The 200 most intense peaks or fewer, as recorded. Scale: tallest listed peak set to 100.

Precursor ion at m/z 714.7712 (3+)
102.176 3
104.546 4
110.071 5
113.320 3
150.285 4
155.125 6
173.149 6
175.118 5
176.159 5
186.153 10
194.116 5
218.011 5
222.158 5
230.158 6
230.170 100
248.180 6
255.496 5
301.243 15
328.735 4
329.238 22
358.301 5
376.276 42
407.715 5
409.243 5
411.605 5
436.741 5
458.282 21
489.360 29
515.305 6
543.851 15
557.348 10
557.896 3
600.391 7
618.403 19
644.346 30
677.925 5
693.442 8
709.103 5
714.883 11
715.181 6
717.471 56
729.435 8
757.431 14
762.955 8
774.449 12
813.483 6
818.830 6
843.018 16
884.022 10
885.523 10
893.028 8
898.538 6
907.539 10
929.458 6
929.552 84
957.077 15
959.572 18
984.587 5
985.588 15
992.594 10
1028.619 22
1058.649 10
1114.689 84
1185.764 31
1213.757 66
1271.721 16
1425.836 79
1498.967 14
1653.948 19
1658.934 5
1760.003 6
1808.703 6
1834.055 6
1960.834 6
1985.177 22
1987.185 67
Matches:
1) [+229.1629]-VEGEIK[+229.1629]VPDVELK[+229.1629]	99%
Mods: a TMT 6/10/11-plex tag on the N-terminus, a TMT 6/10/11-plex tag on K6 and a TMT 6/10/11-plex tag on K13
Formula: C89[13C]12H171N18[15N]3O28
Calculated mass: 2141.2916 Da
Bonds covered: 11 of 12
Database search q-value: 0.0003
What each peak is:
whole tag: 230.170
a1: 301.243
b1: 329.238
y1: 376.276
b2: 458.282
y2: 489.360
b3: 515.305
y3-18: 600.391
y3: 618.403
b4: 644.346
y8^2: 693.442
precursor-17^3: 709.103
y4: 717.471
a5: 729.435
b5: 757.431
b10^2: 762.955
y11^2: 843.018
b12^2: 884.022
y12-18^2: 898.538
y12^2: 907.539
y6: 929.552
y7: 1028.619
b6: 1114.689
a7: 1185.764
b7: 1213.757
b9: 1425.836
y9: 1498.967
b11: 1653.948

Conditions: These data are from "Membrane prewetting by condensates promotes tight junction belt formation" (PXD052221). Sample species: Canis lupus familiaris. Sample conditions: strain: MDCK-II. Proteolytic enzyme: trypsin. Tandem mass spectra were obtained on Orbitrap Fusion Lumos.